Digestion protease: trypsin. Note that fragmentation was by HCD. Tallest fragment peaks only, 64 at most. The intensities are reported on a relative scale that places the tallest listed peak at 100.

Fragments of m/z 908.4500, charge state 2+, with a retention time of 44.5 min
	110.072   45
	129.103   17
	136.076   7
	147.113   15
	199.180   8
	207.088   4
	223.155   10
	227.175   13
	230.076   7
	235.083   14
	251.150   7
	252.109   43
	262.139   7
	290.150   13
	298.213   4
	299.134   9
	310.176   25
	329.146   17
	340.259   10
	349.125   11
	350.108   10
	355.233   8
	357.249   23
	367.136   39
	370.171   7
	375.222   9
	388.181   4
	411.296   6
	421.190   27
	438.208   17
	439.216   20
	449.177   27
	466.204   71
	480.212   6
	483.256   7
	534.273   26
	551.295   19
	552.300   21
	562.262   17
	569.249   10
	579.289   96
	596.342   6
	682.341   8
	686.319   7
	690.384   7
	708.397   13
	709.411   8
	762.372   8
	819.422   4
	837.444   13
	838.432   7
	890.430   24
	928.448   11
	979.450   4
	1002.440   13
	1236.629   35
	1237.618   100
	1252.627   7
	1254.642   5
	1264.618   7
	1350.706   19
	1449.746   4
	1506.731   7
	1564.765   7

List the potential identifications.
HNDVIPTMAQ[Deamidated]GVIEYK, probability 99%

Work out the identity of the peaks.
110.072  imm. H
129.103  y1-H2O
136.076  imm. Y
147.113  y1
230.076  int ND
235.083  b2-NH3
252.109  b2
310.176  y2
329.146  int NDV
349.125  b3-H2O
350.108  b3-NH3
367.136  b3
438.208  a4
439.216  y3
449.177  b4-NH3
466.204  b4
551.295  a5
552.300  y4
562.262  b5-NH3
579.289  b5
690.384  y6-H2O
708.397  y6
819.422  y7-H2O
837.444  y7
890.430  b8-H2O
979.450  b9
1237.618  y11
1264.618  b12
1350.706  y12
1449.746  y13
1506.731  b14
1564.765  y14

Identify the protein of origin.
[Pyruvate dehydrogenase (acetyl-transferring)] kinase isozyme 1, mitochondrial (PDK1, Q15118), residues 149 to 164.

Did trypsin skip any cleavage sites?
Zero.

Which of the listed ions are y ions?
y1, y2, y3, y4, y6, y7, y11, y12, y13 and y14.